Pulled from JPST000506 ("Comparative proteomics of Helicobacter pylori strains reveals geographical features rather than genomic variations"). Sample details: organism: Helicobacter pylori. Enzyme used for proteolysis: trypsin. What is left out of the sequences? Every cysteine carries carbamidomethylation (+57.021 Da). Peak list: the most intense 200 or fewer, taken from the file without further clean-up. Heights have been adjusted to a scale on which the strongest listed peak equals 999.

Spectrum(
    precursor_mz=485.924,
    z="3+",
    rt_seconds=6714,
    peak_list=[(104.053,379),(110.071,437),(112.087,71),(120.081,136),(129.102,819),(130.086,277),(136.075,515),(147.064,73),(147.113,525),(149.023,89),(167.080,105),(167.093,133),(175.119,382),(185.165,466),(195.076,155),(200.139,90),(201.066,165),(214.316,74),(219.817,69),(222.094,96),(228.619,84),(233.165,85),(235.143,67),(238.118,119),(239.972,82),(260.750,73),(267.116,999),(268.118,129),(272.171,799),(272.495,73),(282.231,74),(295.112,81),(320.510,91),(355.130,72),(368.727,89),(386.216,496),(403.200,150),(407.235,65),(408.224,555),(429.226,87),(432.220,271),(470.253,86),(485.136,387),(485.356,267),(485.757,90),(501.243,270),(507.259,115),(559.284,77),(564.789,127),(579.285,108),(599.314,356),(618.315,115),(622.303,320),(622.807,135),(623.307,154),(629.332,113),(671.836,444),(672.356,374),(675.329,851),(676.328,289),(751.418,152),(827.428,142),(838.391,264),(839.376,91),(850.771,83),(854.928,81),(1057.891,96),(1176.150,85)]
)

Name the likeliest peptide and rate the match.
#1 LVDRDIDKDNPR | 0.99

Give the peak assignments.
272.17 y2, 386.22 y3, 185.17 a2, 671.84 y11²⁺, 175.12 y1, 599.31 b5, 622.30 y10²⁺, 501.24 y4, 623.31 y10²⁺+2i, 827.43 b7, 622.81 y10²⁺+i, 564.79 y9²⁺, 629.33 y5, 429.23 y7²⁺, 112.09 imm R-NH3

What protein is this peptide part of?
4-hydroxybenzoate polyprenyltransferase (C2842_07055, A0AAC8N3B1, Helicobacter pylori), residues 70 to 81; the same sequence is also encoded elsewhere (other genes: 33).

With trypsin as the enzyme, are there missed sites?
Yes, 2; the enzyme did not cut after R4 and K8.

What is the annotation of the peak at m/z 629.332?
m/z 629.332 is y5: the last 5 residues (KDNPR), charge 1+.

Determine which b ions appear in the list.
b5 and b7.